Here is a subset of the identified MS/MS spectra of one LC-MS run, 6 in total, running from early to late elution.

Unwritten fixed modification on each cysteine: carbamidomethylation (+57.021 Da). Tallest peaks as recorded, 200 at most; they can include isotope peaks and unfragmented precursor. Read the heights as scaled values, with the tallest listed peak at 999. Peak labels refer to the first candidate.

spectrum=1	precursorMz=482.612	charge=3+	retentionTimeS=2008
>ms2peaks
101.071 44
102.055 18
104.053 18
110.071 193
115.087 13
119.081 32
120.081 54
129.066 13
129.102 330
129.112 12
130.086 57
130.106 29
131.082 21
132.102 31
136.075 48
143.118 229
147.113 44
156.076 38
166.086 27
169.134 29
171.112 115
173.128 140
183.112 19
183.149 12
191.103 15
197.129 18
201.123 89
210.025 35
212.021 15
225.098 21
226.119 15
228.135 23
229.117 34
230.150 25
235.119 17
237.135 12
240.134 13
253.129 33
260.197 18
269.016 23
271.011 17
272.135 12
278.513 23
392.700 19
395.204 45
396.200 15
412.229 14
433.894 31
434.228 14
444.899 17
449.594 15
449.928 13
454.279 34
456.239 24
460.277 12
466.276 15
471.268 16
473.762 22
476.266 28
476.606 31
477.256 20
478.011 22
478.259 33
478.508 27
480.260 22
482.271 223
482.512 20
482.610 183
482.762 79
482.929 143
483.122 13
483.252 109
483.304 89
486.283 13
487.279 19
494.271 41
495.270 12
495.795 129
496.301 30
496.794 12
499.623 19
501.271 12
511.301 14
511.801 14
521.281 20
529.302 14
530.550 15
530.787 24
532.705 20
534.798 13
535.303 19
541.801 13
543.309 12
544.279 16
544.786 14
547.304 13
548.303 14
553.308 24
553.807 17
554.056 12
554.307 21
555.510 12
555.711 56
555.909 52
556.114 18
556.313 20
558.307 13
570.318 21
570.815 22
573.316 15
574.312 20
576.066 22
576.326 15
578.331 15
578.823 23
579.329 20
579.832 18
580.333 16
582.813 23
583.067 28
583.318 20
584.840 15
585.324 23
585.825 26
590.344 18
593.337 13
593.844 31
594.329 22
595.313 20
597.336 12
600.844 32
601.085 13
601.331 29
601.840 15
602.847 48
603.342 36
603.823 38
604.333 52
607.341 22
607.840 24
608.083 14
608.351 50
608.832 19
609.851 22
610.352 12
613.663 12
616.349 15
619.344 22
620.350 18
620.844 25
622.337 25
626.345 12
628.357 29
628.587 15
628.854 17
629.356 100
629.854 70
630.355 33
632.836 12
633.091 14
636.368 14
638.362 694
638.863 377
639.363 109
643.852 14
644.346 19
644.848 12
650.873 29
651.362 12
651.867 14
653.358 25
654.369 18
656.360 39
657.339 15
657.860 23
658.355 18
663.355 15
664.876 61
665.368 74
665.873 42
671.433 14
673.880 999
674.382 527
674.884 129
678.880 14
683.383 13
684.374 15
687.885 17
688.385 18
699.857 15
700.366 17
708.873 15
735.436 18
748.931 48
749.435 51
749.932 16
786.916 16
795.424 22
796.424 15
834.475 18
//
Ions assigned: y2 +TA at 191.103, y7 at 834.475, y8++ +R at 495.795, y9++ +D at 553.308, y10++ +I at 609.851, y11++ +G at 638.362, y12++ +A at 673.880, b2 +VA at 171.112, b3 +G at 228.135, b5 +ID at 456.239, y4-NH3++ at 201.123, y8-NH3++ at 487.279, y10-H2O++ at 600.844, y10-NH3++ at 601.331, y11-H2O++ at 629.356, y12-H2O++ at 664.876, y12-NH3++ at 665.368, b6-H2O at 594.329, b6-NH3 at 595.313, b10-NH3++ at 570.318, a2 at 143.118, parent-H2O+++ at 476.606, parent+++ at 482.610, internal-AG-CO at 101.071, internal-AG at 129.066, internal-ID at 229.117, internal-DR at 272.135, imm(R) at 129.112, imm(Y) at 136.075, y8++ iso1 at 496.301, y9++ iso1 at 553.807, y9++ iso2 at 554.307, b10-NH3++ iso1 at 570.815, y10++ iso1 at 610.352, y11-H2O++ iso1 at 629.854, y11-H2O++ iso2 at 630.355, y11++ iso1 at 638.863, y11++ iso2 at 639.363, y12-NH3++ iso1 at 665.873, y12++ iso1 at 674.382, y12++ iso2 at 674.884
Call: VAGIDRYPRKVTA
Certainty: 99%

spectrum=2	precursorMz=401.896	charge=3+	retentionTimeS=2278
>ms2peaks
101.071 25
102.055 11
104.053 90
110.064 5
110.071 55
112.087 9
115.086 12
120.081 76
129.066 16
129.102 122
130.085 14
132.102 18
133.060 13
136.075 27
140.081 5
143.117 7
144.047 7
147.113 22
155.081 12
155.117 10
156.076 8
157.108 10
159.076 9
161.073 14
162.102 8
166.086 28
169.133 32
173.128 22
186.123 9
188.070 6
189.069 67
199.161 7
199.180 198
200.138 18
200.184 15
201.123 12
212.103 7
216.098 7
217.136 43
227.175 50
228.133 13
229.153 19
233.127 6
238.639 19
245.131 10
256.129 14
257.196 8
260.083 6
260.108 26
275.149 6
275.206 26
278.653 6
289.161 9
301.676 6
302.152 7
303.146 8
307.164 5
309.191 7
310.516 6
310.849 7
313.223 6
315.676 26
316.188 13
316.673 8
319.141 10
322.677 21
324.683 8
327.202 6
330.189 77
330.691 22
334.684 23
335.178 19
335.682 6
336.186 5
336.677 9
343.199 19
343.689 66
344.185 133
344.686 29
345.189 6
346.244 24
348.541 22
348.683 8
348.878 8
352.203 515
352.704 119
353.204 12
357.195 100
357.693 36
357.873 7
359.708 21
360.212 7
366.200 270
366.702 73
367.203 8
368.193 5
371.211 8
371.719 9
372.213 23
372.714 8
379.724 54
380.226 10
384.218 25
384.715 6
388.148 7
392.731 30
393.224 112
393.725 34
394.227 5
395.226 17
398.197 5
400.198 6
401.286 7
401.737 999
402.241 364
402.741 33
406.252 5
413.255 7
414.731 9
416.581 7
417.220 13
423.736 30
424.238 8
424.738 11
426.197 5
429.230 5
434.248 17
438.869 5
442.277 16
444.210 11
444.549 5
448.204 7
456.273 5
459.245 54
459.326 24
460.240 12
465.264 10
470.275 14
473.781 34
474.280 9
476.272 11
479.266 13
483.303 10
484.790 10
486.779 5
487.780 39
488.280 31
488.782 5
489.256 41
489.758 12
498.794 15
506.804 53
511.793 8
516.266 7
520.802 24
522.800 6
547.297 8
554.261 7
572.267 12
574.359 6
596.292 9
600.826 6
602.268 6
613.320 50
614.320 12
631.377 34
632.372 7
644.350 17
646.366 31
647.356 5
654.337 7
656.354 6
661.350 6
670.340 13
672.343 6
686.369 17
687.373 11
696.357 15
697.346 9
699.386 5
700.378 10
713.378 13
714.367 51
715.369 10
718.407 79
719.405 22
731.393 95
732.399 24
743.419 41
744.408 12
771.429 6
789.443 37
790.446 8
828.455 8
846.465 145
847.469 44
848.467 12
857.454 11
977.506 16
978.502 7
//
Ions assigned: y1 +K at 147.113, y2 +K at 275.206, y3 +A at 346.244, y4 +L at 459.326, y5 +D at 574.359, y6 +G at 631.377, y6++ at 316.188, y7 +S at 718.407, y7++ at 359.708, y8 +A at 789.443, y8++ at 395.226, y9 +G at 846.465, y9++ at 423.736, y10 +M at 977.506, y10++ at 489.256, b2 +II at 227.175, y1-H2O at 129.102, y1-NH3 at 130.085, y2-H2O at 257.196, y8-H2O at 771.429, y9-H2O at 828.455, y9-H2O++ at 414.731, a2 at 199.180, internal-GAS at 216.098, internal-MGA at 260.108, internal-IMG at 302.152, internal-LAK at 313.223, imm(M) at 104.053, a2 iso1 at 200.184, y7++ iso1 at 360.212, y9++ iso1 at 424.238, y10++ iso1 at 489.758, y7 iso1 at 719.405, y8 iso1 at 790.446, y9 iso1 at 847.469, y9 iso2 at 848.467, y10 iso1 at 978.502
Call: IIMGASGDLAKK
Certainty: 99%

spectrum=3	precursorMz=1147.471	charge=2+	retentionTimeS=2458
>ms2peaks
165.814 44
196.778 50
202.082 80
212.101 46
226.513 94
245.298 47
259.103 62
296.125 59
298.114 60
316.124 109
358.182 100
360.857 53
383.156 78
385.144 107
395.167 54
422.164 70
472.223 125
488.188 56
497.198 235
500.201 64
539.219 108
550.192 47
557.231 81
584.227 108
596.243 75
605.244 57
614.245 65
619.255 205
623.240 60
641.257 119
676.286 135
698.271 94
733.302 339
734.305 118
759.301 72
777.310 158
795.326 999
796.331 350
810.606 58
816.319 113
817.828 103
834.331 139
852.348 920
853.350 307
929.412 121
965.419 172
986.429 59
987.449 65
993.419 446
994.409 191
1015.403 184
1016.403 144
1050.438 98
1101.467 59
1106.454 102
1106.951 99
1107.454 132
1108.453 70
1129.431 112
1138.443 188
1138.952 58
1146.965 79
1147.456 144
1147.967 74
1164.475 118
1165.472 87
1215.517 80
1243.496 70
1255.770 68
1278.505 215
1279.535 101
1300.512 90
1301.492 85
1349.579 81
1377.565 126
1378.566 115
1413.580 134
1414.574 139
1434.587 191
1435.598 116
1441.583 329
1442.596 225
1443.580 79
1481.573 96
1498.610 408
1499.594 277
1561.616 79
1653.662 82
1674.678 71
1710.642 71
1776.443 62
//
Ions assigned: y3 +GGY at 296.125, y4 +S at 383.156, y6 +GG at 497.198, y7 +S at 584.227, y8 +G at 641.257, y9 +G at 698.271, y10 +P at 795.326, y11 +G at 852.348, y12 +Y at 1015.403, y15 +GGN at 1243.496, y16 +G at 1300.512, y20 at 1674.678, b3 +GGS at 202.082, b4 +R at 358.182, b5 +N at 472.223, b6 +M(ox) at 619.255, b7 +G at 676.286, b8 +G at 733.302, b10 +PY at 993.419, b11 +G at 1050.438, b13 +GG at 1164.475, b14 +N at 1278.505, b15 +Y at 1441.583, b16 +G at 1498.610, y5-H2O at 422.164, y8-H2O at 623.240, y10-H2O at 777.310, y11-H2O at 834.331, b16-NH3 at 1481.573, b18-H2O++ at 817.828, a10 at 965.419, parent-NH3++ at 1138.443, parent++ at 1146.965, internal-GGP at 212.101, internal-GGSG at 259.103, b8 iso1 at 734.305, y10 iso1 at 796.331, y11 iso1 at 853.350, y12 iso1 at 1016.403, parent-NH3++ iso1 at 1138.952, parent++ iso1 at 1147.456, parent++ iso2 at 1147.967, b13 iso1 at 1165.472, b15 iso1 at 1442.596
Call: GGSRNM(ox)GGPYGGGNYGPGGSGGSGGY as its M+1 isotope
Certainty: 99%

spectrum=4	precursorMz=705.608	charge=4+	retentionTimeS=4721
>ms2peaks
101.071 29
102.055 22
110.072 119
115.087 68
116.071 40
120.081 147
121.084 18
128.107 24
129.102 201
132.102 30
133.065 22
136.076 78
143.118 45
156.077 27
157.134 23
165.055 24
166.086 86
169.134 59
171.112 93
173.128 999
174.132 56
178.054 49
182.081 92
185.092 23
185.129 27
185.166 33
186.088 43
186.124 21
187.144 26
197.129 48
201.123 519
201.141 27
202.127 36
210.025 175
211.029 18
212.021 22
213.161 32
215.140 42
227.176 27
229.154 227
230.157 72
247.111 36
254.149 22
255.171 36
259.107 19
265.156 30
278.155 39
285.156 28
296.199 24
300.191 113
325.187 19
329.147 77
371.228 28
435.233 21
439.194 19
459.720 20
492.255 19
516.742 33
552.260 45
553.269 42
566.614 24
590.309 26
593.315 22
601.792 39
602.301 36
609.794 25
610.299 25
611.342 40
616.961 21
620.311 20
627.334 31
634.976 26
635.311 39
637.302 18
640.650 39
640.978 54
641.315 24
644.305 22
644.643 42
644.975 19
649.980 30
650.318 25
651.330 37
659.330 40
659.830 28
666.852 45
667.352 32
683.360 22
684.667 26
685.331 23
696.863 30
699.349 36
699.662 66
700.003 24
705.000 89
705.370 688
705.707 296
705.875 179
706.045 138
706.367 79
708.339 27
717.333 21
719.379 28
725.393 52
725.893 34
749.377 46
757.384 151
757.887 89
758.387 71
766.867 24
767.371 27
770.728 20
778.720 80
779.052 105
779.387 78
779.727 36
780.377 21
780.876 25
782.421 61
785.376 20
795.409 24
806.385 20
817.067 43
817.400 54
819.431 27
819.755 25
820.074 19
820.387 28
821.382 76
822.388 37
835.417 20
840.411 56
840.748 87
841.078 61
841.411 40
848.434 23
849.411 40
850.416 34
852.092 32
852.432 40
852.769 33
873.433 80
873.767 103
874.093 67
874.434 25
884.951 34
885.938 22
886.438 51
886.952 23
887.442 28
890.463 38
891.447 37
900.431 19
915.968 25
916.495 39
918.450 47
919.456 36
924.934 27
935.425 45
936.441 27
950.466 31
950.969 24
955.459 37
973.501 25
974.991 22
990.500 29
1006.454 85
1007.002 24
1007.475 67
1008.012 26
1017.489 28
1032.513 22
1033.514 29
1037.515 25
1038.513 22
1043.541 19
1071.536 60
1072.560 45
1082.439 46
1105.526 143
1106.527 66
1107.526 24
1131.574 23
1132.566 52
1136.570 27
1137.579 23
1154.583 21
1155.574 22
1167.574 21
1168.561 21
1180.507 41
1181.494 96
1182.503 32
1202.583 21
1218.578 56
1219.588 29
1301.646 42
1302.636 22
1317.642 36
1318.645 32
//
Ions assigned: y1 +Y at 182.081, y2 +F at 329.147, y6 at 785.376, y7 +T at 886.438, y9 +GK at 1071.536, y10 +M(ox) at 1218.578, y10++ at 609.794, y11 +V at 1317.642, y11++ at 659.330, y13++ +PV at 757.384, y16++ +AAD at 885.938, y17++ +E at 950.466, y18++ +L at 1007.002, y21++ +PSH at 1167.574, y21+++ at 778.720, y23+++ +AN at 840.411, y24+++ +V at 873.433, b2 +SL at 201.123, b3 +V at 300.191, b4 +A at 371.228, y3-H2O at 439.194, y6-H2O at 767.371, y10-CH4SO at 1154.583, y13-CH4SO++ at 725.393, y14-NH3++ at 806.385, b21-H2O++ at 1072.560, a2 at 173.128, internal-VA-CO at 143.118, internal-PV-CO at 169.134, internal-VA at 171.112, internal-PS at 185.092, internal-LV-CO at 185.166, internal-AN at 186.088, internal-GK at 186.124, internal-PV at 197.129, internal-LV at 213.161, internal-VM(ox) at 247.111, internal-VAN at 285.156, internal-PVV at 296.199, internal-PSHL at 435.233, internal-PSHLEA at 635.311, imm(Q) at 101.071, imm(E) at 102.055, imm(H) at 110.072, imm(F) at 120.081, imm(Y) at 136.076, imm(F) iso1 at 121.084, a2 iso1 at 174.132, b2 iso1 at 202.127, y10++ iso1 at 610.299, y11++ iso1 at 659.830, y13-CH4SO++ iso1 at 725.893, y13++ iso1 at 757.887, y13++ iso2 at 758.387, y21+++ iso1 at 779.052, y21+++ iso2 at 779.387, y21+++ iso3 at 779.727, y23+++ iso1 at 840.748, y23+++ iso2 at 841.078, y23+++ iso3 at 841.411, y24+++ iso1 at 873.767, y7 iso1 at 887.442, y17++ iso1 at 950.969, y10 iso1 at 1219.588, y11 iso1 at 1318.645
Call: SLVANPSHLEAADPVVM(ox)GKTKAEQFY as its M+1 isotope
Certainty: 90%

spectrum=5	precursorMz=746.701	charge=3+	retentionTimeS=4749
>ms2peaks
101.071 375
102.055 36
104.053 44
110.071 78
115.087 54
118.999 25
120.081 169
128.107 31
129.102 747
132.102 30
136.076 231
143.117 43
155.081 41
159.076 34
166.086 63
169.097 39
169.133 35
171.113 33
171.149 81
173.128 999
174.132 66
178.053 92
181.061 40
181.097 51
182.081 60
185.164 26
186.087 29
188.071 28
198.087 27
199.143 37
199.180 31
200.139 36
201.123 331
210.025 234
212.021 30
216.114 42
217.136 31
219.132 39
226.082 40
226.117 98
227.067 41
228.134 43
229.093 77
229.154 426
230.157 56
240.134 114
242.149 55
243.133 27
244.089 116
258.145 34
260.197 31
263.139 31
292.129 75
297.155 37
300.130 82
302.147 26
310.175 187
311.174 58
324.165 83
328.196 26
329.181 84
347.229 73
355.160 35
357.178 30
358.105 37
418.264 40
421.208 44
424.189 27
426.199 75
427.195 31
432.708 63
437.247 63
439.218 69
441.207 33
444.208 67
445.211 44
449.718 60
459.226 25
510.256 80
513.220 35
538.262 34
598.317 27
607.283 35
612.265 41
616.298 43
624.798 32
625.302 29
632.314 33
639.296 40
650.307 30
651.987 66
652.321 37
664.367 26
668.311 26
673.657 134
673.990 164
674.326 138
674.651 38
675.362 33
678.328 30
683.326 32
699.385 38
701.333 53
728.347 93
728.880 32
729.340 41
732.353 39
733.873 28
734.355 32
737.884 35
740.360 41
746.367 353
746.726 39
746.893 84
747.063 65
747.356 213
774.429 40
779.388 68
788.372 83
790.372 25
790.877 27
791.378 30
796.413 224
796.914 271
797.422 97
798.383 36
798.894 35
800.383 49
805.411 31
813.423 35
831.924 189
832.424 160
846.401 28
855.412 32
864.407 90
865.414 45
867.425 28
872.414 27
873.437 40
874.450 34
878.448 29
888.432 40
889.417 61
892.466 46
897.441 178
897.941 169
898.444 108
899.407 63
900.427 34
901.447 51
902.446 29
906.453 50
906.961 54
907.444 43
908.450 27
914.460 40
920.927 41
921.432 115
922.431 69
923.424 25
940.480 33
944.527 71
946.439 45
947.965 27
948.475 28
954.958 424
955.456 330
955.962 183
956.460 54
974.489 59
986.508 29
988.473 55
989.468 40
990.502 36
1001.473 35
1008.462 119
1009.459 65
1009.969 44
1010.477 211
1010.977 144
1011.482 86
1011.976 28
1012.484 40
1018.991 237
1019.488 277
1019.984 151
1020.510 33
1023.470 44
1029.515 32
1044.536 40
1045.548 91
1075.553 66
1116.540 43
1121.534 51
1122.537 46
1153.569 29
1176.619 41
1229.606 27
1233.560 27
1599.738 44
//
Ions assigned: y1 +Y at 182.081, y2 +K at 310.175, y3 +E at 439.218, y4 +A at 510.256, y5 +E at 639.296, y7 +PQ at 864.407, y7++ at 432.708, y8 +G at 921.432, y9 +S at 1008.462, y14++ at 796.413, y15++ +A at 831.924, y16++ +M at 897.441, y17++ +D at 954.958, y18++ +Q at 1018.991, b2 +SL at 201.123, b3 +Q at 329.181, b4 +D at 444.208, b8 at 889.417, b10 +VQ at 1116.540, y3-H2O at 421.208, y7-H2O at 846.401, y11-H2O++ at 616.298, y16-H2O++ at 888.432, y17-NH3++ at 946.439, y18-NH3++ at 1010.477, b3-H2O at 311.174, b4-H2O at 426.199, b15-NH3++ at 791.378, b16-H2O++ at 855.412, a2 at 173.128, parent-H2O+++ at 740.360, parent+++ at 746.367, internal-GP at 155.081, internal-AS at 159.076, internal-VQ-CO at 200.139, internal-PQ at 226.117, internal-VQ at 228.134, internal-EK-H2O at 240.134, internal-LQ at 242.149, internal-EK at 258.145, internal-PQE at 355.160, internal-LQD at 357.178, imm(Q) at 101.071, imm(E) at 102.055, imm(M) at 104.053, imm(Y) at 136.076, a2 iso1 at 174.132, y14++ iso1 at 796.914, y14++ iso2 at 797.422, y15++ iso1 at 832.424, y7 iso1 at 865.414, y16++ iso1 at 897.941, y16++ iso2 at 898.444, y8 iso1 at 922.431, y17++ iso1 at 955.456, y17++ iso2 at 955.962, y17++ iso3 at 956.460, y9 iso1 at 1009.459, y18-NH3++ iso1 at 1010.977, y18-NH3++ iso2 at 1011.482, y18-NH3++ iso3 at 1011.976, y18++ iso1 at 1019.488, y18++ iso2 at 1019.984
Call: SLQDMASRVQLSGPQEAEKY as its M+1 isotope
Certainty: 99%

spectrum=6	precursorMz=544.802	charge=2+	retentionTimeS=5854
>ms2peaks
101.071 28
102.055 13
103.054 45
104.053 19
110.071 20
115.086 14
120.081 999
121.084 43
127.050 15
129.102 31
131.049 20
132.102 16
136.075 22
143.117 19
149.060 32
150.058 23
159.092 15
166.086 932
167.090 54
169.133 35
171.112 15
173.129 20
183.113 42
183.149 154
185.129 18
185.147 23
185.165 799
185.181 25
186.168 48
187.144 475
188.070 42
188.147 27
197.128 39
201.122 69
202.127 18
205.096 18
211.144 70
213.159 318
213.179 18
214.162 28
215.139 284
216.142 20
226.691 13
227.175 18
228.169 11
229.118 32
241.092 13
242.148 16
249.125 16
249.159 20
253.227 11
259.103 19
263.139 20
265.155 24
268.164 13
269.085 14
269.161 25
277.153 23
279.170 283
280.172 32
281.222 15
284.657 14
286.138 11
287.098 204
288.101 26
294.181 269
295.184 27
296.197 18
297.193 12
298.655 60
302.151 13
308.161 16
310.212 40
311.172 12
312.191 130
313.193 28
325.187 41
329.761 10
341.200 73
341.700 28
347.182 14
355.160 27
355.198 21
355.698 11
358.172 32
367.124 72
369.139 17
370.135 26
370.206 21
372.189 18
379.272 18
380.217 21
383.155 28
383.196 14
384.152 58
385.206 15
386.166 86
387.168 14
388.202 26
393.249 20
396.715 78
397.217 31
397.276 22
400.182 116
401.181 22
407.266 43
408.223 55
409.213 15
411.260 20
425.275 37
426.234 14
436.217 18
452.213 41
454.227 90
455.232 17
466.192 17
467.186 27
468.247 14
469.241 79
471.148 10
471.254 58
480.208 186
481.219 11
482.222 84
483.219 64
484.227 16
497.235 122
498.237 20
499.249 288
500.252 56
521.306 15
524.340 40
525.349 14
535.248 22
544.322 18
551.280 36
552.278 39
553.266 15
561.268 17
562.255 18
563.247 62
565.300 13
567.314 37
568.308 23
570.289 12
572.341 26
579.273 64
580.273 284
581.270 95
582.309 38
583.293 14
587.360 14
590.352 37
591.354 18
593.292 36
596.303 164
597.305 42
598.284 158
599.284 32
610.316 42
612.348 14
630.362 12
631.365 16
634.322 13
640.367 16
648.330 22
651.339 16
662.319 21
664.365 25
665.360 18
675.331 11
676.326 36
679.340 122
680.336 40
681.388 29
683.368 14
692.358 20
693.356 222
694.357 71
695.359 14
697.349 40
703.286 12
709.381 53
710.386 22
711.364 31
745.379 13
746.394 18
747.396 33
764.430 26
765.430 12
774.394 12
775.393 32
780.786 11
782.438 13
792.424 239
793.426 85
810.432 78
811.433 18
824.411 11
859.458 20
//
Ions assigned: y1 +F at 166.086, y2 +I at 279.170, y3 +T at 380.217, y5 +PI at 590.352, b2 +VI at 213.159, b4 +N(deam)G at 385.206, b5 +N at 499.249, b6 +P at 596.303, b7 +I at 709.381, b8 +T at 810.432, y5-H2O at 572.341, b5-NH3 at 482.222, b6-NH3 at 579.273, b7-NH3 at 692.358, b8-H2O at 792.424, a2 at 185.165, a5 at 471.254, a6 at 568.308, a7 at 681.388, a8 at 782.438, internal-PI-CO at 183.149, internal-IT-CO at 187.144, internal-IT-H2O at 197.128, internal-IN(deam)-CO at 201.122, internal-PI at 211.144, internal-IT at 215.139, internal-IN(deam) at 229.118, internal-IN(deam)G at 286.138, internal-N(deam)GN at 287.098, internal-PIT-H2O at 294.181, internal-PIT at 312.191, internal-NPI at 325.187, internal-N(deam)GNP at 384.152, internal-IN(deam)GN at 400.182, internal-PITI at 425.275, internal-NPIT at 426.234, imm(F) at 120.081, imm(F) iso1 at 121.084, y1 iso1 at 167.090, a2 iso1 at 186.168, internal-IT-CO iso1 at 188.147, internal-IN(deam)-CO iso1 at 202.127, b2 iso1 at 214.162, internal-IT iso1 at 216.142, y2 iso1 at 280.172, internal-N(deam)GN iso1 at 288.101, internal-PIT-H2O iso1 at 295.184, internal-PIT iso1 at 313.193, internal-IN(deam)GN iso1 at 401.181, b5 iso1 at 500.252, y5 iso1 at 591.354, b6 iso1 at 597.305, b7 iso1 at 710.386, b8-H2O iso1 at 793.426, b8 iso1 at 811.433
Call: VIN(deam)GNPITIF
Certainty: 95%

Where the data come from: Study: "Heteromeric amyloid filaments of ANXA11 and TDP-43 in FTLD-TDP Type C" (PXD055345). Species of origin: Homo sapiens. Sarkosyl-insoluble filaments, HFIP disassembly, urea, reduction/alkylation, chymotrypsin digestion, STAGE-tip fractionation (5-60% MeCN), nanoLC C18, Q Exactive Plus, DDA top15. Recorded for this sample: material: prefrontal cortex, sarkosyl-insoluble filament extract; clinical group: FTLD-TDP type C; extract: sarkosyl-insoluble, chymotrypsin digest; fraction: 4. The proteins underwent chymotrypsin digestion. The measurements used Q Exactive Plus as the mass spectrometer and HCD for fragmentation.